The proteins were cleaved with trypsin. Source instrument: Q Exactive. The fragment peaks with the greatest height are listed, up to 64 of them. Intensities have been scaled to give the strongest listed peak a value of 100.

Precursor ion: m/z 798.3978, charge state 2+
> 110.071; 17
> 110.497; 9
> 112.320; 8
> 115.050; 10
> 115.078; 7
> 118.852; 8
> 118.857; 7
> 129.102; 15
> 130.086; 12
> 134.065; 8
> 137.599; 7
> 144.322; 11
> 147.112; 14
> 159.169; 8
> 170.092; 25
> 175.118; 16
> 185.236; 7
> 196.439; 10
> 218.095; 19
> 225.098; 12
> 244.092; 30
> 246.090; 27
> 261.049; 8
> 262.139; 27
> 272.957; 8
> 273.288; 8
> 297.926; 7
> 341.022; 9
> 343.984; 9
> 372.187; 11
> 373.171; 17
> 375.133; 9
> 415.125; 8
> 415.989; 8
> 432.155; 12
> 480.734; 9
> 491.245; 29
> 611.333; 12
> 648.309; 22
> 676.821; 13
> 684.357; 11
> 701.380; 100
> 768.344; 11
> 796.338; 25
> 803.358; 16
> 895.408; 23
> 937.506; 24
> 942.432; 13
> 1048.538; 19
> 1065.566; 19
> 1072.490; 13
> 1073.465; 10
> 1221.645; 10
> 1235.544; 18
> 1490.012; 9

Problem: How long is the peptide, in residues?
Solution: The peptide has 14 residues.

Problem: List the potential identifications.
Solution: NMEGVQHVPLTQDK
Reliability: 99%

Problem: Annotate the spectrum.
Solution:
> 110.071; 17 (H immonium)
> 110.497; 9 (?)
> 112.320; 8 (?)
> 115.050; 10 (?)
> 115.078; 7 (?)
> 118.852; 8 (?)
> 118.857; 7 (?)
> 129.102; 15 (y1-H2O)
> 130.086; 12 (y1-NH3)
> 134.065; 8 (?)
> 137.599; 7 (?)
> 144.322; 11 (?)
> 147.112; 14 (y1)
> 159.169; 8 (?)
> 170.092; 25 (?)
> 175.118; 16 (?)
> 185.236; 7 (?)
> 196.439; 10 (?)
> 218.095; 19 (a2)
> 225.098; 12 (?)
> 244.092; 30 (internal-QD)
> 246.090; 27 (b2)
> 261.049; 8 (?)
> 262.139; 27 (y2)
> 272.957; 8 (?)
> 273.288; 8 (?)
> 297.926; 7 (?)
> 341.022; 9 (?)
> 343.984; 9 (?)
> 372.187; 11 (y3-H2O)
> 373.171; 17 (y3-NH3)
> 375.133; 9 (b3)
> 415.125; 8 (b4-NH3)
> 415.989; 8 (?)
> 432.155; 12 (b4)
> 480.734; 9 (?)
> 491.245; 29 (y4)
> 611.333; 12 (y11++)
> 648.309; 22 (?)
> 676.821; 13 (?)
> 684.357; 11 (y6-NH3)
> 701.380; 100 (y6)
> 768.344; 11 (a7)
> 796.338; 25 (b7)
> 803.358; 16 (?)
> 895.408; 23 (b8)
> 937.506; 24 (y8)
> 942.432; 13 (?)
> 1048.538; 19 (y9-NH3)
> 1065.566; 19 (y9)
> 1072.490; 13 (?)
> 1073.465; 10 (?)
> 1221.645; 10 (y11)
> 1235.544; 18 (?)
> 1490.012; 9 (?)